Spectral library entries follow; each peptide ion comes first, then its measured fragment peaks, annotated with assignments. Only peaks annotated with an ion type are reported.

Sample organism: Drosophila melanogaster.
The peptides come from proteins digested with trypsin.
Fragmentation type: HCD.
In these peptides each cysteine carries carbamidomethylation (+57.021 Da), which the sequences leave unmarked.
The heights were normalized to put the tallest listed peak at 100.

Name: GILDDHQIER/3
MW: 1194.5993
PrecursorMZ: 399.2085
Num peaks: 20
110.072 17 imm(H)
112.088 5 imm(R-NH3)
143.118 100 a2
158.093 13 y1-NH3
171.113 13 b2
175.120 75 y1
304.162 6 y2
341.686 12 y5(2+)
417.247 19 y3
447.708 5 y7-H2O(2+)
456.714 13 y7(2+)
481.206 4 internal-LDDH
496.180 3 internal-DDHQ
513.256 20 y8(2+)
527.294 4 y4-H2O
528.278 5 y4-NH3
545.306 33 y4
682.366 14 y5
797.394 10 y6
912.420 11 y7
Assignment confidence: 0.99

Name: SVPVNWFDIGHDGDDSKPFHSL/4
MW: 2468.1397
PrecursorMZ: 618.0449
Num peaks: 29
110.072 21 imm(H)
114.092 9 y1-H2O
120.081 15 imm(F)
132.102 4 y1
159.093 11 imm(W)
159.113 100 a2
187.108 18 b2
201.124 7 y2-H2O
219.135 10 y2
311.172 23 internal-PVN
338.185 5 y3-H2O
356.194 15 y3
382.189 9 internal-PFH
408.224 4 y7(2+)
448.201 4 internal-NWF
469.222 4 internal-PFHS
497.251 6 internal-PVNW
563.225 7 internal-NWFD
582.306 9 y5-H2O
600.316 38 y5
677.803 5 y12(2+)
706.319 5 y13(2+)
759.349 13 internal-PVNWFD
762.863 5 y14(2+)
815.443 7 y7
893.909 9 y16(2+)
1102.518 7 y10
1217.547 7 y11
1411.629 4 y13
Assignment confidence: 0.99

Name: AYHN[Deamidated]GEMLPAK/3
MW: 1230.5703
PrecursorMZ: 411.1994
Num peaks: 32
102.056 7 imm(E)
104.054 22 imm(M)
110.072 25 imm(H)
129.103 55 y1-H2O
130.087 25 y1-NH3
136.076 10 imm(Y)
141.103 14 internal-PA-CO
147.114 50 y1
158.106 10 y3(2+)
169.098 19 internal-PA
200.140 7 y2-H2O
201.124 5 y2-NH3
207.114 4 a2
218.151 36 y2
253.094 3 internal-HN[Deamidated]
297.194 5 y3-H2O
301.131 7 internal-YH
310.116 5 internal-HN[Deamidated]G
315.204 100 y3
354.157 5 b3-H2O
372.168 18 b3
428.289 20 y4
439.159 10 internal-HN[Deamidated]GE
487.196 4 b4
544.218 7 b5
559.330 8 y5
645.268 6 a6
655.249 5 b6-H2O
673.261 46 b6
776.307 9 a7
786.288 6 b7-H2O
804.302 35 b7
Assignment confidence: 0.98